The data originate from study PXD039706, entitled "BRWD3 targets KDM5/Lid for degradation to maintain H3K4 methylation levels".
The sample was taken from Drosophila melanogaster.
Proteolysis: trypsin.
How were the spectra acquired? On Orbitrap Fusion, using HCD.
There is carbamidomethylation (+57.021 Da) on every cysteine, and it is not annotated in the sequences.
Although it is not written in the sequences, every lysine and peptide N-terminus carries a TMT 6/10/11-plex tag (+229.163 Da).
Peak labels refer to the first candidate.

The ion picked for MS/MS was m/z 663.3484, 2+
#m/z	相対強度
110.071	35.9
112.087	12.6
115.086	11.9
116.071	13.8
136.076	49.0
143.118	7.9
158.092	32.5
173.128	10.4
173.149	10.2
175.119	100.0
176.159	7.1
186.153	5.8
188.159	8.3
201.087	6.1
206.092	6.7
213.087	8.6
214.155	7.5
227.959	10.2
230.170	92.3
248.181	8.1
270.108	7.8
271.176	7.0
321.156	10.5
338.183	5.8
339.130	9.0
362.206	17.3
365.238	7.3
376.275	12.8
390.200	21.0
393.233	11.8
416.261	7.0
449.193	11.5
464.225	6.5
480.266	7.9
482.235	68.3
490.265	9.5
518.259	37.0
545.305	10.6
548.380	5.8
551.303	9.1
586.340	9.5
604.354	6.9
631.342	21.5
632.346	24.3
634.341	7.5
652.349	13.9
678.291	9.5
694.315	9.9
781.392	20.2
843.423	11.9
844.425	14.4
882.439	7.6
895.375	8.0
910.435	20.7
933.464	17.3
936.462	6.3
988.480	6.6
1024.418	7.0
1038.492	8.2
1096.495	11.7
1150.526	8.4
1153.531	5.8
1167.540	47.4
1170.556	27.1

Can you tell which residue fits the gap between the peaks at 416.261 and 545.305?
The gap comes to 129.044. The residue that fits is glutamate (E), residue mass 129.043.

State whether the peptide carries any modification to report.
No, nothing to report.

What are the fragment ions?
112.087	immonium R-NH3
136.076	immonium Y
158.092	y1-NH3+
175.119	y1+
230.170	tag ion
271.176	y2-NH3+
365.238	a1+
393.233	b1+
416.261	y3+
480.266	b2+
545.305	y4+
551.303	b3+
634.341	b4-H2O+
652.349	b4+
781.392	b5+
882.439	a6+
910.435	b6+
933.464	y8+
1038.492	b7+

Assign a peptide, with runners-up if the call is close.
YSATEEQLR [0.99]

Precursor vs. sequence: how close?
From the calculated m/z, 663.3486, an error of -0.3 ppm follows.

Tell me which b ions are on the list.
b1, b2, b3, b4, b5, b6 and b7.